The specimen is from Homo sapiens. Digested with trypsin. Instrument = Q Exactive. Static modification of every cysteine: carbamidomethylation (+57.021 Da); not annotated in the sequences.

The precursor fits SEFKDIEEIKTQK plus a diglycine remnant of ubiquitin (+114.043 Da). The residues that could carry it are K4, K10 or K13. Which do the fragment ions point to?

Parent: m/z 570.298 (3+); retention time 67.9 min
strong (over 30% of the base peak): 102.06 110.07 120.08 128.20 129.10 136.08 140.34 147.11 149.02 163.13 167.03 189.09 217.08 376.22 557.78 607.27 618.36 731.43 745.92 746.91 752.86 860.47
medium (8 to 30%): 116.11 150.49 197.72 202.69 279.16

The assignment to K10 agrees with y1 at 147.11 and y3 at 376.22, while the assignment to K13 does not. On the basis of b5 at 607.27, y4 at 618.36 and y5 at 731.43, the site that fits is K10, not K4. Site: K10. Peptide: SEFKDIEEIK[+114.0429]TQK.

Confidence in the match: firm, 99%
Assigned peaks: 147.11 -> y1; 376.22 -> y3; 618.36 -> y4; 731.43 -> y5; 860.47 -> y6; 746.91 -> y11++; 217.08 -> b2; 607.27 -> b5; 129.10 -> y1-H2O; 189.09 -> a2; 102.06 -> immonium E; 120.08 -> immonium F